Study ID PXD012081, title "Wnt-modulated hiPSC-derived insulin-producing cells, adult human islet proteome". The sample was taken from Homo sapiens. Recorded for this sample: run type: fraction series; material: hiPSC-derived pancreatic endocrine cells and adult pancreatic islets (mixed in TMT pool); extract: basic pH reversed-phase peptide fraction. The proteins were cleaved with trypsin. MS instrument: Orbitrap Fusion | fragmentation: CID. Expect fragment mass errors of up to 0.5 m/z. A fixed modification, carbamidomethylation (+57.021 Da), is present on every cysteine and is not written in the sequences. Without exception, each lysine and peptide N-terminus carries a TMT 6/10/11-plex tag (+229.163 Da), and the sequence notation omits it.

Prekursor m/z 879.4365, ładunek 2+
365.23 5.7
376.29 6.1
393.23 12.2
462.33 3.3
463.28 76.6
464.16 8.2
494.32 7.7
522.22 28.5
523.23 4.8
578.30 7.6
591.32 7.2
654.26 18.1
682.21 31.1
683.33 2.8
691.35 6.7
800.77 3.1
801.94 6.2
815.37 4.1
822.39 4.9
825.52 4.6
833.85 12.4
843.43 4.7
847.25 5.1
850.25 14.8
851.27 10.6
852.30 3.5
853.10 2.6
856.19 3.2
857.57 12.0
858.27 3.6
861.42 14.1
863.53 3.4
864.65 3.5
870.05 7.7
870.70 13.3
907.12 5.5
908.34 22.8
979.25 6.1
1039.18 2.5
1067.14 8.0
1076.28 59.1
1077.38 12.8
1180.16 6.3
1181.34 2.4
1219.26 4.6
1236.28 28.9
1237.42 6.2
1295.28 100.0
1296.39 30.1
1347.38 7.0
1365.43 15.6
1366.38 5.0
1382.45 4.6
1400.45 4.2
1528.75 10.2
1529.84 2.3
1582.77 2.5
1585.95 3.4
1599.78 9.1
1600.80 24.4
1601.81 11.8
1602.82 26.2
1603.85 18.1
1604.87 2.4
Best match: YECPAGCLDSK [very strong]
Elemental formula: C69[13C]8H122N16[15N]2O24S2 | Calculated mass: 1756.8530 Da | Precursor error: +3.1 ppm | Explained intensity: 67% | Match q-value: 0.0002 | Protein: Cysteine-rich secretory protein LCCL domain-containing 1 (CRISPLD1, Q9H336) | Position in protein: 311-321 | Species: Homo sapiens | Order taken from the database: none
Fragment assignments:
y1	376.29
y2	463.28
y3	578.30
y4	691.35
y6	908.34
y7	979.25
y8	1076.28
y9	1236.28
y10	1365.43
b1	393.23
b2	522.22
b3	682.21
b5	850.25
b6	907.12
b7	1067.14
b9	1295.28
b10	1382.45
y10-H2O	1347.38
a1	365.23
a2	494.32
a3	654.26
y2 iso1	464.16
b2 iso1	523.23
y8 iso1	1077.38
y9 iso1	1237.42
b9 iso1	1296.39
y10 iso1	1366.38